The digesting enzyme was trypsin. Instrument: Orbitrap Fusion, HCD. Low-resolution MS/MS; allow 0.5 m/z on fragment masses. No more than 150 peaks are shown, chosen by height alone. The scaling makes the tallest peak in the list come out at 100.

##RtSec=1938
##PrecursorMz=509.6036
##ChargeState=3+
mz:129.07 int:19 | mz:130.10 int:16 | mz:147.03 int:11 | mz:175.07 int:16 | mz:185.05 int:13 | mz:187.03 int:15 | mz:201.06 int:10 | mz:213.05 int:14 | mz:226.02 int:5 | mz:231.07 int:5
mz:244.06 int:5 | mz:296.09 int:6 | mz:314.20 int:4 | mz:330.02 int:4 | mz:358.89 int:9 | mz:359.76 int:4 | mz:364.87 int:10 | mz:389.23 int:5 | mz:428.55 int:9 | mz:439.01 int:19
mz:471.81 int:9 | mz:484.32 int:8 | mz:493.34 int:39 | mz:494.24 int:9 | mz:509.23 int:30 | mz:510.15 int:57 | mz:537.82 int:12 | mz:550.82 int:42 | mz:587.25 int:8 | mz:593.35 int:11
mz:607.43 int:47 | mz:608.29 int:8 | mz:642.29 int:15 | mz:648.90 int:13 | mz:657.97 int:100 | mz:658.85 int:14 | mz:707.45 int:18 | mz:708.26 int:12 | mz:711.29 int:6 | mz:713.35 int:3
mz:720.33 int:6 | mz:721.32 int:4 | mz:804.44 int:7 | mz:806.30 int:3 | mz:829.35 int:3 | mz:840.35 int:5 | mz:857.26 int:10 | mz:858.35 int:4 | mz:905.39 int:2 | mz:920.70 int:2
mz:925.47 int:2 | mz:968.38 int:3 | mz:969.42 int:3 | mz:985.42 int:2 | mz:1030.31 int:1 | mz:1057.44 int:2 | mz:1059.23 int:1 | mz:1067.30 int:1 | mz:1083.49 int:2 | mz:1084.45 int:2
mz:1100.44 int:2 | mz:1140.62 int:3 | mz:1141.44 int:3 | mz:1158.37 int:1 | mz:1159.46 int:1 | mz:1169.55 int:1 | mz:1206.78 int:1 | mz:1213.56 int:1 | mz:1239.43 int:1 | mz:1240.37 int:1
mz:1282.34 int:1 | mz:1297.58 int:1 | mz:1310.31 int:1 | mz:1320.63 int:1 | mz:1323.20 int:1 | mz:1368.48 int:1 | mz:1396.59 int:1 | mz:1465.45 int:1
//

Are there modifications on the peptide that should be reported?
Yes, the peptide carries acetylation on the N-terminus.

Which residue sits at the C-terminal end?
Residue: arginine (R).

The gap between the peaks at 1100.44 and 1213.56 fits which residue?
The peaks are 113.12 apart, matching leucine or isoleucine (L/I) with residue mass 113.08.

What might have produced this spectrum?
[Acetyl]-AVTLDKEAYYRR
Reliability: 0.99

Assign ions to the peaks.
[(175.07, "y1"), (185.05, "a2"), (213.05, "b2"), (296.09, "b3-H2O"), (364.87, "y5++"), (439.01, "y10+++"), (484.32, "y7-H2O++"), (493.34, "y7++"), (550.82, "y8++"), (607.43, "y9++"), (648.90, "y10-H2O++"), (657.97, "y10++"), (707.45, "y11++"), (711.29, "y5-NH3"), (840.35, "y6-NH3"), (857.26, "y6"), (858.35, "y6 13C"), (968.38, "y7-NH3"), (985.42, "y7"), (1100.44, "y8"), (1213.56, "y9")]